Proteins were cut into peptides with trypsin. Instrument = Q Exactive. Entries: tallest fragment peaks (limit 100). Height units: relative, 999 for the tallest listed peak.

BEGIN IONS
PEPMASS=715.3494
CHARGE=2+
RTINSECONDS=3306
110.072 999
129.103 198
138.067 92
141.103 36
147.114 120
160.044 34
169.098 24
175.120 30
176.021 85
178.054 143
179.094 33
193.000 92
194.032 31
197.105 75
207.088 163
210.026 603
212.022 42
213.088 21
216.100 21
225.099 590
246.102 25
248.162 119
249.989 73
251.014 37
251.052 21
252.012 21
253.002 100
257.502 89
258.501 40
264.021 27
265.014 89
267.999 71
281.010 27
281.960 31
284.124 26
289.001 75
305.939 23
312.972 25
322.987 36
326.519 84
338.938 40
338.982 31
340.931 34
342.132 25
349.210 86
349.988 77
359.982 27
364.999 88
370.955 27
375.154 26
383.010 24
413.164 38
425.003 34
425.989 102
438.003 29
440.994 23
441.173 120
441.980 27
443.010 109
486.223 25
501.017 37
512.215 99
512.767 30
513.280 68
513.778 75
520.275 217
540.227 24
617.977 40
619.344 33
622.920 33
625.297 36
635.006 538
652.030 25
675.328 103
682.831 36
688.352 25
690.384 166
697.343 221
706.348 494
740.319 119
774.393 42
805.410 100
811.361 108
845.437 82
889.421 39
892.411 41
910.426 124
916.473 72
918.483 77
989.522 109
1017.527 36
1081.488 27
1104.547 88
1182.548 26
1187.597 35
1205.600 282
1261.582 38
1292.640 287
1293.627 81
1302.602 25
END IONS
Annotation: 147.114 -> y1 +K | 248.162 -> y2 +T | 349.210 -> y3 +T | 520.275 -> y5 +GN | 619.344 -> y6 +V | 690.384 -> y7 +A | 805.410 -> y8 +D | 918.483 -> y9 +L | 989.522 -> y10 +A | 1104.547 -> y11 +D | 1205.600 -> y12 +T | 1292.640 -> y13 +S | 225.099 -> b2 +HS | 441.173 -> b4 +TD | 512.215 -> b5 +A | 625.297 -> b6 +L | 740.319 -> b7 +D | 811.361 -> b8 +A | 910.426 -> b9 +V | 1081.488 -> b11 +GN | 1182.548 -> b12 +T | 129.103 -> y1-H2O | 1187.597 -> y12-H2O | 207.088 -> b2-H2O | 892.411 -> b9-H2O | 197.105 -> a2 | 706.348 -> precursor-H2O(2+) | 216.100 -> internal NT | 375.154 -> internal STDA | 110.072 -> H immonium
First choice: HSTDALDAVGNTTK
Match probability: 0.99
Other contenders: nothing close
Calculated monoisotopic mass: 1428.6845 Da; Observed mass: 1428.684 Da